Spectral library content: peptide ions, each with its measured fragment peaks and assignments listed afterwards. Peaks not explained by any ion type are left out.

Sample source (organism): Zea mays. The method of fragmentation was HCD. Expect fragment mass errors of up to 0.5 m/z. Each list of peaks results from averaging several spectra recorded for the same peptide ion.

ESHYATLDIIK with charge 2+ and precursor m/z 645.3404
130.15/42 (y1-NH3)
136.03/37 (immonium Y)
147.11/88 (y1)
199.13/20 (b2-H2O)
260.22/54 (y2)
301.23/25 (y5(2+))
336.17/70 (b3-H2O)
354.22/62 (b3)
373.35/35 (y3)
488.31/17 (y4)
489.24/24 (a4)
499.29/25 (b4-H2O)
517.32/27 (b4)
537.53/90 (y9(2+))
570.34/30 (b5-H2O)
580.99/27 (y10(2+))
588.38/33 (b5)
601.56/18 (y5)
636.51/74 (precursor-H2O(2+))
671.35/20 (b6-H2O)
689.44/15 (b6)
702.51/34 (y6)
773.55/99 (y7)
774.55/28 (y7 iso1)
784.49/18 (b7-H2O)
899.49/75 (b8-H2O)
900.50/26 (b8-H2O iso1)
917.47/84 (b8)
918.50/28 (b8 iso1)
936.66/100 (y8)
937.58/28 (y8 iso1)
1012.53/26 (b9-H2O)
1030.54/28 (b9)
Confidence in the match: 0.99

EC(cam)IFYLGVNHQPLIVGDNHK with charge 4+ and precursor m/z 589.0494
136.04/75 (immonium Y)
147.09/17 (y1)
272.14/71 (b2-H2O)
290.14/29 (b2)
335.35/16 (y6(2+))
380.30/26 (y3-H2O)
385.24/54 (b3-H2O)
398.34/26 (y3)
403.24/17 (b3)
532.32/26 (b4-H2O)
553.36/19 (y5-NH3)
570.35/86 (y5)
571.38/35 (y5 iso1)
669.45/100 (y6)
670.49/29 (y6 iso1)
686.62/17 (y12(2+))
764.63/83 (y14(2+))
782.51/48 (y7)
783.48/18 (y7 iso1)
821.26/42 (y15(2+))
877.58/29 (y8-H2O)
902.74/25 (y16(2+))
992.64/54 (y9)
993.62/30 (y9 iso1)
Confidence in the match: 0.99

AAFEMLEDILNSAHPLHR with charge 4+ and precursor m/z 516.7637
175.13/16 (y1)
290.13/6 (b3)
312.18/7 (y2)
330.20/9 (y5(2+))
391.28/5 (a4)
409.34/9 (y7(2+))
419.30/14 (b4)
425.38/6 (y3)
466.41/26 (y8(2+))
505.37/10 (y4-NH3)
522.50/100 (y4)
523.38/43 (y4 iso1)
550.26/8 (b5)
637.06/34 (y11(2+))
659.47/19 (y5)
660.44/9 (y5 iso1)
663.29/7 (b6)
701.39/6 (y12(2+))
730.56/11 (y6)
731.50/4 (y6 iso1)
817.53/14 (y7)
818.49/6 (y7 iso1)
907.45/4 (b8)
931.54/11 (y8)
932.60/7 (y8 iso1)
1044.66/6 (y9)
Confidence in the match: 0.99

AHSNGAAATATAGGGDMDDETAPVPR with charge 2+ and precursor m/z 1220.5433
272.24/46 (y2)
468.35/59 (y4)
539.44/27 (y5)
609.45/17 (b7)
640.49/21 (y6)
769.49/90 (y7)
770.67/47 (y7 iso1)
884.52/80 (y8)
885.51/36 (y8 iso1)
999.67/17 (y9)
1130.65/42 (y10)
1131.59/37 (y10 iso1)
1185.37/31 (y25(2+))
1359.63/18 (y13)
1416.62/100 (y14)
1417.70/49 (y14 iso1)
1487.61/59 (y15)
1488.66/41 (y15 iso1)
1588.78/55 (y16)
1589.67/41 (y16 iso1)
1659.70/46 (y17)
1660.82/40 (y17 iso1)
1760.87/51 (y18)
1761.81/34 (y18 iso1)
1831.82/37 (y19)
1832.79/51 (y19 iso1)
1902.76/29 (y20)
Confidence in the match: 0.99